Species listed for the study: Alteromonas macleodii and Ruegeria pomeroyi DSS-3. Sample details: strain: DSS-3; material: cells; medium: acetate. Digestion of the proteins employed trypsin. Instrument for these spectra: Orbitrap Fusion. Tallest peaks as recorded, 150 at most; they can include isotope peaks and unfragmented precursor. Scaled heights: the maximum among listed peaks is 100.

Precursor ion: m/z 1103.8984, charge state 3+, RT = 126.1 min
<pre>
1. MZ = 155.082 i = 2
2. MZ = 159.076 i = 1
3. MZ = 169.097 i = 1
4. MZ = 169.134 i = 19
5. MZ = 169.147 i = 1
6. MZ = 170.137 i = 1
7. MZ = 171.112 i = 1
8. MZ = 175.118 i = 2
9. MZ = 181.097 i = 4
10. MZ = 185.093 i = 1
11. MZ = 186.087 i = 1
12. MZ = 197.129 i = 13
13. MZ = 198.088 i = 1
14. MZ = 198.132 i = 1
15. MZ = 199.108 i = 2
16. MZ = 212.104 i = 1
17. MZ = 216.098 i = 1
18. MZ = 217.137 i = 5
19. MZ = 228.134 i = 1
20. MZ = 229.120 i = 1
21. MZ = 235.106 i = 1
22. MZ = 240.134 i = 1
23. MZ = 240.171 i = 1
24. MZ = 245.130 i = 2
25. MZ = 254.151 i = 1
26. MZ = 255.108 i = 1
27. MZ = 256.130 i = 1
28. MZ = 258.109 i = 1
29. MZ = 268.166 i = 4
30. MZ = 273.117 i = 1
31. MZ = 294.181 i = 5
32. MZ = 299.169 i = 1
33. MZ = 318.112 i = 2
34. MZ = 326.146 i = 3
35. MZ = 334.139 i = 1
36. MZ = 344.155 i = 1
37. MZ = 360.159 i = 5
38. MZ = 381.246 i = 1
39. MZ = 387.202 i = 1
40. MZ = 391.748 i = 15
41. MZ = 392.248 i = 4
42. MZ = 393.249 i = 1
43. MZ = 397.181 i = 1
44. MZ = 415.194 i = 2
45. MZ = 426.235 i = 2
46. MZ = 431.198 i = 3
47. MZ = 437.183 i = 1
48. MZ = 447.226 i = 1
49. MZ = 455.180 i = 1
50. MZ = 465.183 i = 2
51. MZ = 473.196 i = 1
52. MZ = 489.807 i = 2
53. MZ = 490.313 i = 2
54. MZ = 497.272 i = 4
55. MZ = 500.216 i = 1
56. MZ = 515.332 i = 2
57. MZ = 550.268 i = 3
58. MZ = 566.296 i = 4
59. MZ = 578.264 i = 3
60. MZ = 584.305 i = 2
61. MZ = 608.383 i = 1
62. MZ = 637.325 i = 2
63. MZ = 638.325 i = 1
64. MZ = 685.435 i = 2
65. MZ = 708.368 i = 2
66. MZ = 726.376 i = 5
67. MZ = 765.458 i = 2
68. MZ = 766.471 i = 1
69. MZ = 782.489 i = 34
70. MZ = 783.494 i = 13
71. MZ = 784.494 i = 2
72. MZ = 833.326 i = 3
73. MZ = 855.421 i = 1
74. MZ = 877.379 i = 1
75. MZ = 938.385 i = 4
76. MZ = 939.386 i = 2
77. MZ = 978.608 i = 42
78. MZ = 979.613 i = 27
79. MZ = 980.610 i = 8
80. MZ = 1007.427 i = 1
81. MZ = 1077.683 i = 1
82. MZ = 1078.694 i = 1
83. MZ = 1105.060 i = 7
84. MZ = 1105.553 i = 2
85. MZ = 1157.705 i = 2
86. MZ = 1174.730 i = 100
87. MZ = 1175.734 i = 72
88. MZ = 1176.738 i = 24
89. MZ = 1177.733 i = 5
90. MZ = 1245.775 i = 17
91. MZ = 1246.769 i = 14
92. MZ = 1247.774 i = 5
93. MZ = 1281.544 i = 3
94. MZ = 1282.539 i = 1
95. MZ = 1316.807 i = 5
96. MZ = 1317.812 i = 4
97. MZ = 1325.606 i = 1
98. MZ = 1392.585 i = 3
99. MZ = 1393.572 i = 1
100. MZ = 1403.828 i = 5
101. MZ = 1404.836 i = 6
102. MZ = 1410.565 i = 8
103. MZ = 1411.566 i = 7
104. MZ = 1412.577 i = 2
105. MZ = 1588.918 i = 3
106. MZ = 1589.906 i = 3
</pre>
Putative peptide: IMDAFSSGESQQEPTLGGASAAPVPVPGILNLR
Match probability: 99%
Modifications: none; Chemical formula: C144H233N39O48S; Theoretical neutral mass: 3308.6711 Da; Share of listed intensity explained: 91%; Cleavages seen: 18 of 32; Protein: Hemolysin, putative (SPOA0009, Q5LLL1); Taxon: Ruegeria pomeroyi; Residues the ladder does not order: I1-M2, S6-E9, S10-Q12, P14-L16, G17-A19, P25-V26, G28-I29, L30-L32
Assigned peaks:
internal-PG	155.082
internal-AS	159.076
internal-AP	169.097
internal-PV-CO	169.134
internal-PV-CO+i	170.137
internal-LG	171.112
y1	175.118
internal-PT-H2O	181.097
internal-GGA	186.087
internal-PV	197.129
internal-SQ-H2O	198.088
internal-PV+i	198.132
internal-PT	199.108
internal-SQ	216.098
a2	217.137
internal-LN	228.134
internal-FS	235.106
internal-AAP	240.134
b2	245.130
internal-VPG	254.151
internal-QE	258.109
internal-APV	268.166
internal-GGAS	273.117
internal-PVP	294.181
internal-LGGA	299.169
internal-MDA	318.112
internal-SQQ-H2O	326.146
internal-DAF	334.139
internal-SQQ	344.155
b3	360.159
internal-PGIL	381.246
y7^2	391.748
y7^2+i	392.248
internal-PVPV	393.249
internal-PTLGG	426.235
b4	431.198
internal-MDAF	465.183
internal-ESQQ	473.196
y9^2	489.807
y9^2+i	490.313
internal-PTLGGA	497.272
y4	515.332
a5	550.268
b5	578.264
y6	685.435
y7-NH3	765.458
y7	782.489
y7+i	783.494
y7+2i	784.494
b9	938.385
b9+i	939.386
y9	978.608
y9+i	979.613
y9+2i	980.610
b10-H2O	1007.427
y10	1077.683
y10+i	1078.694
y11-NH3	1157.705
y11	1174.730
y11+i	1175.734
y11+2i	1176.738
y11+3i	1177.733
y12	1245.775
y12+i	1246.769
y12+2i	1247.774
b12	1281.544
b12+i	1282.539
y13	1316.807
y13+i	1317.812
b13-H2O	1392.585
y14	1403.828
y14+i	1404.836
b13	1410.565
b13+i	1411.566
b13+2i	1412.577
y17	1588.918